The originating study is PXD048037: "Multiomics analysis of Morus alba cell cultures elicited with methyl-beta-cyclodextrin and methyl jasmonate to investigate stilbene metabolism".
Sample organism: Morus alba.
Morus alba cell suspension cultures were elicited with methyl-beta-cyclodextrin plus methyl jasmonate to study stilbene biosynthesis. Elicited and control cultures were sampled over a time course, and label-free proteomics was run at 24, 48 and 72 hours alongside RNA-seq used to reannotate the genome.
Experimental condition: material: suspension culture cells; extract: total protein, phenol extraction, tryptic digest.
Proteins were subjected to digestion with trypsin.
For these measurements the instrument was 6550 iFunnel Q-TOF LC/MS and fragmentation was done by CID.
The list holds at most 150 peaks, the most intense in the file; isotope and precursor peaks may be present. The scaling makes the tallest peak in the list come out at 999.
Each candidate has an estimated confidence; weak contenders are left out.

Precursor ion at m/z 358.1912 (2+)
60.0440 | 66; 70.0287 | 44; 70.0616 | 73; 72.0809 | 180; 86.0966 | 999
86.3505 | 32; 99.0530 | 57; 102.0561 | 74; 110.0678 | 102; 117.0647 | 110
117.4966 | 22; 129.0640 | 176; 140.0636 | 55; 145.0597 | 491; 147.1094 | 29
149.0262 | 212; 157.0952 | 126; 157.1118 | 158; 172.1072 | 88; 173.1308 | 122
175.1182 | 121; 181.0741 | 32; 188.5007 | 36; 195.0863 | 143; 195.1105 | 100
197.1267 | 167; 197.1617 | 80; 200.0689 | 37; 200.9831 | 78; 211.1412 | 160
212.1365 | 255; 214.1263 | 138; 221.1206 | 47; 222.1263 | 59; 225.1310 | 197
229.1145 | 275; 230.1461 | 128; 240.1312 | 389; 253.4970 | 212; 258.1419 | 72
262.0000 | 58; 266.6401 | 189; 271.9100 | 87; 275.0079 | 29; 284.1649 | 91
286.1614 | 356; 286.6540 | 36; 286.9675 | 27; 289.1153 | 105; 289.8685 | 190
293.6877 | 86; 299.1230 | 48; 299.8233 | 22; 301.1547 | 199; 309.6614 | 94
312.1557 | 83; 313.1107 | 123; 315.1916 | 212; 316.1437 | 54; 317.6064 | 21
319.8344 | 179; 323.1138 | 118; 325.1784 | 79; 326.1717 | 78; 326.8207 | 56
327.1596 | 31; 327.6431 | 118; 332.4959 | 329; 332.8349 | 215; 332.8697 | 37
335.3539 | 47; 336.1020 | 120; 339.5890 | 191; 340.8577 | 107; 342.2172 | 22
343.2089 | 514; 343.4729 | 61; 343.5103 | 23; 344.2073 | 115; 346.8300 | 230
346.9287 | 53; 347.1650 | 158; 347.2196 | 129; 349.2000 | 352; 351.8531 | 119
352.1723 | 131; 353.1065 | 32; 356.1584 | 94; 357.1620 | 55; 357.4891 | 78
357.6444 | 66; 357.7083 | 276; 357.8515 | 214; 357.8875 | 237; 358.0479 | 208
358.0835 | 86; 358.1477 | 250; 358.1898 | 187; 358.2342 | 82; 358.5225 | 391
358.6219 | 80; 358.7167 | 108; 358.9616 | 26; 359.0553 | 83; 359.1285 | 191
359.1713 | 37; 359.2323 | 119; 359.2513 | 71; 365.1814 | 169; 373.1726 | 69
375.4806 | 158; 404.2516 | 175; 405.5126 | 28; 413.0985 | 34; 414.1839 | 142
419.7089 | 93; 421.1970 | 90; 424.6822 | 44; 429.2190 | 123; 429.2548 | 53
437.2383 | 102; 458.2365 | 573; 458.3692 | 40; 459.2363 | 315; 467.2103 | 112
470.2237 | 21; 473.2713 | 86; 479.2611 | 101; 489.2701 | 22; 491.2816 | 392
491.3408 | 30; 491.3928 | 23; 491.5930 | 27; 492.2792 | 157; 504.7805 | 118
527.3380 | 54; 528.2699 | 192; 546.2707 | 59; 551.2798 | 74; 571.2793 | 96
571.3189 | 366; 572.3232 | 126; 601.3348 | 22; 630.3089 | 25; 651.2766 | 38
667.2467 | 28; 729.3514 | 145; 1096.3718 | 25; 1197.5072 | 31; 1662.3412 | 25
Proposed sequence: GSIDPAR
P(correct): 70%
Observed mass: 714.368 Da
Peak identities: 175.1182 -> y1; 343.2089 -> y3; 458.2365 -> y4; 571.3189 -> y5; 286.1614 -> y5^2; 145.0597 -> b2; 258.1419 -> b3; 373.1726 -> b4; 470.2237 -> b5; 240.1312 -> b3-H2O; 117.0647 -> a2; 230.1461 -> a3; 358.1898 -> p^2; 326.1717 -> internal IDP; 60.0440 -> immonium S; 86.0966 -> immonium L/I; 459.2363 -> y4 M+1; 572.3232 -> y5 M+1